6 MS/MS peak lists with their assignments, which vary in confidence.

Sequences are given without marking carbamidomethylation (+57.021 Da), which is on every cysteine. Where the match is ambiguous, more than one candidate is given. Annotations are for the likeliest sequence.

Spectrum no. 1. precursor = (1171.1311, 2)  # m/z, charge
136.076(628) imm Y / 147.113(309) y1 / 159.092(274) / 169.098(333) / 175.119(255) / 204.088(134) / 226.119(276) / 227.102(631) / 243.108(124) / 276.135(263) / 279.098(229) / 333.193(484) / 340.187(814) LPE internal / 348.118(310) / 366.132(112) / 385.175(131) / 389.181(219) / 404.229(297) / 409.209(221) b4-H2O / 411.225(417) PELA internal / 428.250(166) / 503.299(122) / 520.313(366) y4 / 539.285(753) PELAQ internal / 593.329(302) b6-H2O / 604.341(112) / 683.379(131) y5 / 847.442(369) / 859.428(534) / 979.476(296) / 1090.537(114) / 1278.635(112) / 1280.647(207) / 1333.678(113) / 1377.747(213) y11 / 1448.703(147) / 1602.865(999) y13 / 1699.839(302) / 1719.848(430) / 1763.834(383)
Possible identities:
#1 SLPELAQPQPVQLQEYPYLK: very likely, 90%
Precursor error: +4.7 ppm | Backbone bonds with an ion: 5 of 19 | Source protein: ATP-dependent DEAD/H RNA helicase, putative (Tb03.48O8.220, Q582X2) | Precursor neutral mass: 2340.248 Da

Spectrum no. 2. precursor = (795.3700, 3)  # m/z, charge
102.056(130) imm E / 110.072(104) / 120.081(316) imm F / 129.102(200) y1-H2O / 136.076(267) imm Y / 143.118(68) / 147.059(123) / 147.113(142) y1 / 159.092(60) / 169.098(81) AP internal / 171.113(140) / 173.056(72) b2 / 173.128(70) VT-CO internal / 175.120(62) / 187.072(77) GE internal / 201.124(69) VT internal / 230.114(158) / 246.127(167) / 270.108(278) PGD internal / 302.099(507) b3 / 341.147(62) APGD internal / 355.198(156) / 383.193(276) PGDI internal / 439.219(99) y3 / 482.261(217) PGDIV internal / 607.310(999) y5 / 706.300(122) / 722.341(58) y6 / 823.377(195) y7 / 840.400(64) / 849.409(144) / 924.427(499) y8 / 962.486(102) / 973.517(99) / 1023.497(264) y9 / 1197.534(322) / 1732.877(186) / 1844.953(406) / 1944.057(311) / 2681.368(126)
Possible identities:
#1 DGEVTFAPGDIVCVTTDPAYEK: very likely, 90%
Precursor error: -0.3 ppm | Backbone bonds with an ion: 9 of 21 | Source protein: Pyruvate kinase 2 (PYK2, P30616) | Precursor neutral mass: 2383.088 Da

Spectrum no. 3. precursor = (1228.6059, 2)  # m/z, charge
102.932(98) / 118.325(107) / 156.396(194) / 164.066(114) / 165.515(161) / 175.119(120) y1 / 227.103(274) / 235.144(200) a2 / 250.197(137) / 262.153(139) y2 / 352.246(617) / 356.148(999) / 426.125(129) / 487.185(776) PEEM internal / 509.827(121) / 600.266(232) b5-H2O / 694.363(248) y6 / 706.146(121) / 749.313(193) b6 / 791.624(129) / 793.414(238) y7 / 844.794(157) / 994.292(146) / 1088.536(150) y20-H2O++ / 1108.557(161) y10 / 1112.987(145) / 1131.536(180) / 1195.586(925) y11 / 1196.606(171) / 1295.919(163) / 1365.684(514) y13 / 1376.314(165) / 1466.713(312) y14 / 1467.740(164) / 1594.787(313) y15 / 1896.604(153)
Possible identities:
#1 VYPEEMIQTGISSIDVMTSISR: very likely, 90%
Precursor error: -0.1 ppm | Backbone bonds with an ion: 10 of 21 | Source protein: Vacuolar proton pump subunit B (Tb11.01.3560, Q383B1) | Precursor neutral mass: 2455.197 Da

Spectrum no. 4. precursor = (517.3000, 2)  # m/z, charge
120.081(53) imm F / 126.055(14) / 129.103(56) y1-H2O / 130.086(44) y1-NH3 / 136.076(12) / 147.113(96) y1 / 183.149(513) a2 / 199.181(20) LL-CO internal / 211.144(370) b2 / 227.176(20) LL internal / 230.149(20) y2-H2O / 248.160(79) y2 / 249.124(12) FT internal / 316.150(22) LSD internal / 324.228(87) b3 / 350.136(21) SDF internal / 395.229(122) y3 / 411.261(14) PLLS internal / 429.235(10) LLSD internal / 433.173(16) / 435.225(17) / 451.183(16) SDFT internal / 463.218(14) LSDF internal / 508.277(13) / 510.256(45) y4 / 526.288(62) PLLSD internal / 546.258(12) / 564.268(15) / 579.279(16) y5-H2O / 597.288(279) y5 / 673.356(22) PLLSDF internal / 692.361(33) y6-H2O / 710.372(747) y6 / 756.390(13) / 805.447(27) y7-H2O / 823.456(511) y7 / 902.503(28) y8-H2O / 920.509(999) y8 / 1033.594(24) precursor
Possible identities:
#1 IPLLSDFTK: near certain, 99%
Precursor error: -0.1 ppm | Backbone bonds with an ion: 8 of 8 | Source protein: thioredoxin-dependent peroxiredoxin (Tb08.26N11.460, D6XKT6) | Precursor neutral mass: 1032.585 Da

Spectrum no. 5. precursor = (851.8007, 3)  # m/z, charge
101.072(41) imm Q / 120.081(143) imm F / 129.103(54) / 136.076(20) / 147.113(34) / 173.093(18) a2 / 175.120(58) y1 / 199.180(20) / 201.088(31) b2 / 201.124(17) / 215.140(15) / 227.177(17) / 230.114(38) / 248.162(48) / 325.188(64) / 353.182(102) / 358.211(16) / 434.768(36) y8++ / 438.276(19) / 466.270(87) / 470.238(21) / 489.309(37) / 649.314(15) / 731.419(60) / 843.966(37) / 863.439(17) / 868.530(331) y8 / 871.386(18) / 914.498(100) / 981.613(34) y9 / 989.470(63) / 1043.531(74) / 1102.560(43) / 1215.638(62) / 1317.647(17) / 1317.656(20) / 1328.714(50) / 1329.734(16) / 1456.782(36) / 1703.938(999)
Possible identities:
#1 AELTFSPDANIATQLLPSSPLLVR: toss-up, 60%
#2 anything else: toss-up, 40%
Precursor neutral mass: 2552.380 Da

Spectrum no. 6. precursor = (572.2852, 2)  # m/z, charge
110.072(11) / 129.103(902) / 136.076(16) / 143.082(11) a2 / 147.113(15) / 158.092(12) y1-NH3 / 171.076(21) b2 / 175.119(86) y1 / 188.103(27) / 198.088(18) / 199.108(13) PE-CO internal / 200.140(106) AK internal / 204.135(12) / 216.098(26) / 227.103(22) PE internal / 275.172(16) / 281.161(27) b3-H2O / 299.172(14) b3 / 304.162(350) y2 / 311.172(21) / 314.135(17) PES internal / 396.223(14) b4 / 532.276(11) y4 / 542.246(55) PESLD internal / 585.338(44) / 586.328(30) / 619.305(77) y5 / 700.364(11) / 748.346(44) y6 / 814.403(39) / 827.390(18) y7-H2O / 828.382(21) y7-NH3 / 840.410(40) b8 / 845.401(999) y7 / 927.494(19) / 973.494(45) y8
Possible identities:
#1 [Acetyl]-GAKPESLDER: near certain, 99%
Precursor error: -0.8 ppm | Backbone bonds with an ion: 7 of 9 | Source protein: Uncharacterized protein (Tb10.389.0720, Q388W4) | Precursor neutral mass: 1142.556 Da

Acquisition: Sample organism: Trypanosoma brucei. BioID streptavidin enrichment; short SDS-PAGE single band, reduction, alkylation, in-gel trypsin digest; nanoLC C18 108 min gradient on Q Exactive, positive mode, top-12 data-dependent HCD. Digestion: trypsin. Spectra were acquired on Q Exactive. Fragment peaks have been charge-reduced to 1+ wherever their charge could be determined.